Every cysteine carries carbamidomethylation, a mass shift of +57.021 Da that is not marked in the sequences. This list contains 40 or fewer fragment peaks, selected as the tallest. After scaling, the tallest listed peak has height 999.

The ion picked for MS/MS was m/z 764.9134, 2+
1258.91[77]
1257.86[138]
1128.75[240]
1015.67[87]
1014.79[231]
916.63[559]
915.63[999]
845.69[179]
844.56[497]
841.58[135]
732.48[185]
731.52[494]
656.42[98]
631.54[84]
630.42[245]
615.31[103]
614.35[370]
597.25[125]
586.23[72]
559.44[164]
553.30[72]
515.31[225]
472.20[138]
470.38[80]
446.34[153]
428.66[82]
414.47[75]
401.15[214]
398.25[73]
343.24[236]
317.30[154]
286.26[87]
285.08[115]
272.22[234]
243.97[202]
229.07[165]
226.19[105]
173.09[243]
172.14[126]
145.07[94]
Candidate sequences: {"[+43.0058]-EVENVAITALEGLK": "90%"}
PTMs: carbamylation on the N-terminus
Chemical formula: C66H113N17O24
Precursor error: -1.4 ppm
Matched intensity: 78%
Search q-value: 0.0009
Protein match: Creatine kinase S-type, mitochondrial (CKMT2, P17540)
Residues: 187-200
Peak annotations:
1258.91[77] "y12 isotope"
1257.86[138] "y12"
1128.75[240] "y11"
1015.67[87] "y10 isotope"
1014.79[231] "y10"
916.63[559] "y9 isotope"
915.63[999] "y9"
845.69[179] "y8 isotope"
844.56[497] "y8"
841.58[135] "unassigned"
732.48[185] "y7 isotope"
731.52[494] "y7"
656.42[98] "unassigned"
631.54[84] "y6 isotope"
630.42[245] "y6"
615.31[103] "b5 isotope"
614.35[370] "b5"
597.25[125] "b5-NH3"
586.23[72] "a5"
559.44[164] "y5"
553.30[72] "unassigned"
515.31[225] "b4"
472.20[138] "unassigned"
470.38[80] "unassigned"
446.34[153] "y4"
428.66[82] "unassigned"
414.47[75] "unassigned"
401.15[214] "b3"
398.25[73] "unassigned"
343.24[236] "unassigned"
317.30[154] "y3"
286.26[87] "unassigned"
285.08[115] "unassigned"
272.22[234] "b2"
243.97[202] "unassigned"
229.07[165] "unassigned"
226.19[105] "unassigned"
173.09[243] "b1"
172.14[126] "unassigned"
145.07[94] "a1"

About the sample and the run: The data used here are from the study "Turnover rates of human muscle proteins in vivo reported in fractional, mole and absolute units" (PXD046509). Sampled organism(s): Homo sapiens. Experimental condition: material: vastus lateralis muscle; clinical group: healthy, physically active; treatment: daily deuterium oxide (D2O) intake; time: day 8 of D2O intake. Cleaved with trypsin. How were the spectra acquired? On Q Exactive HF, using HCD. Low-resolution MS/MS; allow 0.5 m/z on fragment masses.